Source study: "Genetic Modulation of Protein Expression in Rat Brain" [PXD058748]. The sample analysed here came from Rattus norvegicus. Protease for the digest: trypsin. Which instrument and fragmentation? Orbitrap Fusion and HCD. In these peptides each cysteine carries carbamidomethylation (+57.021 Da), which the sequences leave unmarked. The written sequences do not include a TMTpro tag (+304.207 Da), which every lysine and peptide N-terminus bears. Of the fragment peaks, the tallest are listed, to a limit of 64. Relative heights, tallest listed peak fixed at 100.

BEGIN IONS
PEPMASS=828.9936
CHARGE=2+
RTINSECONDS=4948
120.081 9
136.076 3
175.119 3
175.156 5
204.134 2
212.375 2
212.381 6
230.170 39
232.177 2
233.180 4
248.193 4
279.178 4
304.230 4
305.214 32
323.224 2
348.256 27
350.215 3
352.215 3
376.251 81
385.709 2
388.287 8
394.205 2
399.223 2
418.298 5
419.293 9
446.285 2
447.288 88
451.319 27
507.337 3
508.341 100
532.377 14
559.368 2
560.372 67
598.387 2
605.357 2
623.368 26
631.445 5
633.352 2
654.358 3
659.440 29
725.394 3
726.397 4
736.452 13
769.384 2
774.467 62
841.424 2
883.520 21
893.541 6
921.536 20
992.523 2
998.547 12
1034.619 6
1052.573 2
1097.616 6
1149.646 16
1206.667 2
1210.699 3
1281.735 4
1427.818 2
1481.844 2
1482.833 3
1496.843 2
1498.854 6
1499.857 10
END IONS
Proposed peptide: AALVDFLDGK (confident)
Modifications: only the fixed ones
Formula: C64[13C]14H127N13[15N]4O21
Calculated mass: 1655.9744 Da
Error: -1.0 ppm
Residues the ladder does not order: none
Peaks accounted for: 120.081: imm. F; 305.214: intact tag; 348.256: a1; 376.251: b1; 399.223: internal ALVD; 419.293: a2; 447.288: b2; 451.319: y1; 508.341: y2; 532.377: a3; 560.372: b3; 605.357: y3-H2O; 623.368: y3; 631.445: a4; 659.440: b4; 736.452: y4; 774.467: b5; 883.520: y5; 893.541: a6; 921.536: b6; 998.547: y6; 1034.619: b7; 1097.616: y7; 1149.646: b8; 1206.667: b9; 1210.699: y8; 1281.735: y9